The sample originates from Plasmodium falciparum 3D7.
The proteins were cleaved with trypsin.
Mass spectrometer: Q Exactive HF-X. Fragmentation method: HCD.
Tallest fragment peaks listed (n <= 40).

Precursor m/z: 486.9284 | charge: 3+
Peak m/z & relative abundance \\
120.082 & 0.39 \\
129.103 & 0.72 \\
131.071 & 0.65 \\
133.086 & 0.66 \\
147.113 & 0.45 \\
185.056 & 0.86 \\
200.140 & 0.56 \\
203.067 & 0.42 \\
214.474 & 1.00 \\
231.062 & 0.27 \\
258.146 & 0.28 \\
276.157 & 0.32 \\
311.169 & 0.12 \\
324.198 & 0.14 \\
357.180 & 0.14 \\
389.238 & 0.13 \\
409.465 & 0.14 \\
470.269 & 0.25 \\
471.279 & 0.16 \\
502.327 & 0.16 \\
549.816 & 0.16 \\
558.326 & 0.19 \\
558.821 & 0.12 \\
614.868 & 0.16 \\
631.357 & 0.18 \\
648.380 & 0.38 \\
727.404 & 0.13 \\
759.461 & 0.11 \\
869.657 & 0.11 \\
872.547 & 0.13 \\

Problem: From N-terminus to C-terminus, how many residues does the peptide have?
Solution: Its length is 12 residues.

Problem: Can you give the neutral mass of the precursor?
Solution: That works out to 1457.763 Da: (m/z − 1.00728) × 3.

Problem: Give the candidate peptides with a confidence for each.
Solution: DDIENLKELIEK, near certain, 99%

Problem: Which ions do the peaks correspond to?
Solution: 129.103 = y1-H2O, 147.113 = y1, 203.067 = a2, 276.157 = y2, 258.146 = y2-H2O, 231.062 = b2, 558.326 = y9²⁺, 631.357 = y5, 502.327 = y4, 614.868 = y10²⁺, 549.816 = y9-NH3²⁺, 357.180 = IEN internal, 872.547 = y7, 389.238 = y3, 759.461 = y6